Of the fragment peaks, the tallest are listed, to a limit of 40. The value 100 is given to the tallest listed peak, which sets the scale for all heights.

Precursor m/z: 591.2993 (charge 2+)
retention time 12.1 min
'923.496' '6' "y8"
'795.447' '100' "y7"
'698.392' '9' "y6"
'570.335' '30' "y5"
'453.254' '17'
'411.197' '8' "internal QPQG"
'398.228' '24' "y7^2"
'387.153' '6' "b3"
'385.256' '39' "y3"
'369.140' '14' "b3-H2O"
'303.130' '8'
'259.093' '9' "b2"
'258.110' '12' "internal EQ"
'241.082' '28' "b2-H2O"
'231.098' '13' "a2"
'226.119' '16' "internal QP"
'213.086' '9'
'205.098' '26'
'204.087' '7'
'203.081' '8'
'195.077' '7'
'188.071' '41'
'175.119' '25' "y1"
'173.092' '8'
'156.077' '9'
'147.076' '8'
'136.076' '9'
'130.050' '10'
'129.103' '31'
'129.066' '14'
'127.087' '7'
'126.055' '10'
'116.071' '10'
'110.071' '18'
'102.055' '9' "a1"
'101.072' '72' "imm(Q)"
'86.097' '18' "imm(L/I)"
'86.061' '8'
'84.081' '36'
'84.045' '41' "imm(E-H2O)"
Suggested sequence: EEQPQGQPIR [99%]
PTMs: none
Molecular formula: C49H80N16O18
Calculated monoisotopic mass: 1180.5836 Da
Bonds covered: 6 of 9
Observed mass: 1180.584 Da
Residues the ladder does not order: G6-Q7, P8-I9

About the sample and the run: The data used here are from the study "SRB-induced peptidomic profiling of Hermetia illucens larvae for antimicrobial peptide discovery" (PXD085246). In terms of species, the sample is from Hermetia illucens. Recorded for this sample: material: whole larvae; time: fifth-instar larvae, 24 h after challenge; treatment: untreated control; extract: 8 M urea lysate, ultrafiltration filtrate (peptides). Enzyme: none (no digestion step). Data were collected with HCD fragmentation on Q Exactive HF-X.